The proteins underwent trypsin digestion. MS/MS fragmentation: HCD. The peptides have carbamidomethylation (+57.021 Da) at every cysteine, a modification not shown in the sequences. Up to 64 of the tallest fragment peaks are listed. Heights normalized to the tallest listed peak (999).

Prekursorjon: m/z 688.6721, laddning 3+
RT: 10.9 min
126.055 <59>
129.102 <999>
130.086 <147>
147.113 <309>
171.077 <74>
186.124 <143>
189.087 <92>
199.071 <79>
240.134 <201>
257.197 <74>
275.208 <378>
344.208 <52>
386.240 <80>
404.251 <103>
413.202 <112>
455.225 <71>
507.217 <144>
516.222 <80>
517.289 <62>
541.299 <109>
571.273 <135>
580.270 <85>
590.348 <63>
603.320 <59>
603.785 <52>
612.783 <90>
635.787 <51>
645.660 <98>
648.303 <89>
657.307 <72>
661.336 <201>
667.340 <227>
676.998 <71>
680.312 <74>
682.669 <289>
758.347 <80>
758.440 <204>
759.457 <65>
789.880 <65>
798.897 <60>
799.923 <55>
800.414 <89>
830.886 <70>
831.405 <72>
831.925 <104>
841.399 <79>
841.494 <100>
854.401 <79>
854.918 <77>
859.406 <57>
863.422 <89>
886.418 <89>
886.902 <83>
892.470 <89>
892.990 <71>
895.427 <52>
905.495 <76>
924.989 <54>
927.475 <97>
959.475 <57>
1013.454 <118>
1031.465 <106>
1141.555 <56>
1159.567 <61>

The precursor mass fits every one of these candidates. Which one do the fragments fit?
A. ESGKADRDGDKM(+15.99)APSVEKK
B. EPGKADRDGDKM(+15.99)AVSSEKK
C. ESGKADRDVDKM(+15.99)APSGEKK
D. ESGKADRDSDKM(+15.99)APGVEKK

Choice A, ESGKADRDGDKM(+15.99)APSVEKK.

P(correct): 0.99
Annotated peaks:
147.113	y1
275.208	y2
404.251	y3
590.348	y5
344.208	y6²⁺
758.440	y7
517.289	y9²⁺
603.320	y11²⁺
645.660	y18³⁺
516.222	b10²⁺
580.270	b11²⁺
830.886	b16²⁺
129.102	y1-H2O
130.086	y1-NH3
257.197	y2-H2O
386.240	y3-H2O
959.475	y18-NH3²⁺
199.071	b2-H2O
455.225	b5-H2O
507.217	b10-H2O²⁺
571.273	b11-H2O²⁺
680.312	b13-H2O²⁺
886.902	b17-NH3²⁺
189.087	a2
667.340	parent-CH4SO³⁺
682.669	parent-H2O³⁺
413.202	int. PSVE
541.299	int. PSVEK